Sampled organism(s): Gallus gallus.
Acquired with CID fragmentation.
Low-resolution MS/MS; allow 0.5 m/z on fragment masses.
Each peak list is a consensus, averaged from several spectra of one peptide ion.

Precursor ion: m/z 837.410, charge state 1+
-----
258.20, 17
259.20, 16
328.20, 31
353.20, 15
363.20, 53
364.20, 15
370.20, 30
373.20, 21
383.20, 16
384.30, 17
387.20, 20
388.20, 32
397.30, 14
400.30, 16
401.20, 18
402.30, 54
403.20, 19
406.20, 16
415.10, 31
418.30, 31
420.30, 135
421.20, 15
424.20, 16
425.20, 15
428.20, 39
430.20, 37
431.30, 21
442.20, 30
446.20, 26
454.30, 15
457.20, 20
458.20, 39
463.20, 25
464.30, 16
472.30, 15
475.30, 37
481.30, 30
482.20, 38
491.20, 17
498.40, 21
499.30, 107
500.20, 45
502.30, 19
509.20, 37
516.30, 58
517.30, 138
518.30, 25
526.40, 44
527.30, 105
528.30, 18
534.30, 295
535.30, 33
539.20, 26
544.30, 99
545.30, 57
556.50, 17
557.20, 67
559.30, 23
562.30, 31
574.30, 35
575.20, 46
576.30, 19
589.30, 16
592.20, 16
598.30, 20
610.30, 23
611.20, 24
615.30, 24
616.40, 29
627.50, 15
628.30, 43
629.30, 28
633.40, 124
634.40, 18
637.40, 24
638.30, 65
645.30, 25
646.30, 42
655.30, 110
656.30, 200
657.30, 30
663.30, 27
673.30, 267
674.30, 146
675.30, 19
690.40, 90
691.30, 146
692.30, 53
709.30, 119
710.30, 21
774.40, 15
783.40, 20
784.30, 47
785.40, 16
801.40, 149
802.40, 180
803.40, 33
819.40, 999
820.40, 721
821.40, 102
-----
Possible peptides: {"FGVNGSEK": "high"}
Modified residues: none
Elemental formula: C36H56N10O13
Calculated monoisotopic mass: 836.4028 Da
Intensity explained: 39%
Bond coverage: 4 of 7
Source protein: Ovotransferrin (P02789)
Position in protein: 634-641
Stretches of unproven order: V3-N4, G5-E7
Annotated peaks: 420.30: y4, 421.20: y4 M+1, 517.30: y5-NH3, 518.30: y5-NH3 M+1, 534.30: y5 or a6, 544.30: b6-H2O, 633.40: y6, 634.40: y6 M+1, 673.30: b7-H2O, 674.30: b7-H2O M+1, 690.40: y7, 691.30: b7, 692.30: b7 M+1, 819.40: precursor-H2O